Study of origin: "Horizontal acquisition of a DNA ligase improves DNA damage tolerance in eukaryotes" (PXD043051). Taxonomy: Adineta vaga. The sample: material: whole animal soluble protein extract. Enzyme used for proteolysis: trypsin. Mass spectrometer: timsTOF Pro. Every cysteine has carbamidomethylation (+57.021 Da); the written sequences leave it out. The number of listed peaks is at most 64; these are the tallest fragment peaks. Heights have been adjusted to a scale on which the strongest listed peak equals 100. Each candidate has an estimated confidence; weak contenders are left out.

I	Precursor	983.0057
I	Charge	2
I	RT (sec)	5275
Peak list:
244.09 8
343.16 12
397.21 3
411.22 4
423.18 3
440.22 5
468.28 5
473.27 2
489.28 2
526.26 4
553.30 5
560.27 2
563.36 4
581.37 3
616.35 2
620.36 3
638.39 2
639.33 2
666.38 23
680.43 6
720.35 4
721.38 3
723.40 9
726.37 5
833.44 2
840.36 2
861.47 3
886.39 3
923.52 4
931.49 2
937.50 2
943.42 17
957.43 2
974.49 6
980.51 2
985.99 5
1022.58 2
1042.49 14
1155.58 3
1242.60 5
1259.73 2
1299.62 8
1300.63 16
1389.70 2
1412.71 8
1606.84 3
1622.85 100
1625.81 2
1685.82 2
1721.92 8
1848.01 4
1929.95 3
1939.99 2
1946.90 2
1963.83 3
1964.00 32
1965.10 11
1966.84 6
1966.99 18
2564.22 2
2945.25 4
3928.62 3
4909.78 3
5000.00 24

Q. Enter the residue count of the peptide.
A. A total of 18 residues.

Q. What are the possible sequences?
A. DQVPLLGSIVGCSLEYSK, probability 0.99

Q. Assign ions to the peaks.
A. 1622.85 -> y15; 666.38 -> b6; 943.42 -> y8; 1042.49 -> y9; 343.16 -> b3; 723.40 -> b7; 1412.71 -> y13; 1721.92 -> y16; 1299.62 -> y12; 244.09 -> b2; 974.49 -> precursor-17^2+; 726.37 -> y6; 1242.60 -> y11; 553.30 -> b5; 468.28 -> internal PLLGS; 440.22 -> b4; 526.26 -> y4; 923.52 -> b9; 861.47 -> y16^2+; 581.37 -> internal PLLGSI; 1155.58 -> y10; 423.18 -> b4-17; 397.21 -> y3; 886.39 -> y7; 638.39 -> a6; 1022.58 -> b10; 639.33 -> y5
Another precursor seems to contribute: FVDYEWFFITNEQTK/2 at m/z 983.97, with 720.35 -> y6; 833.44 -> y7; 840.36 -> b6; 980.51 -> y8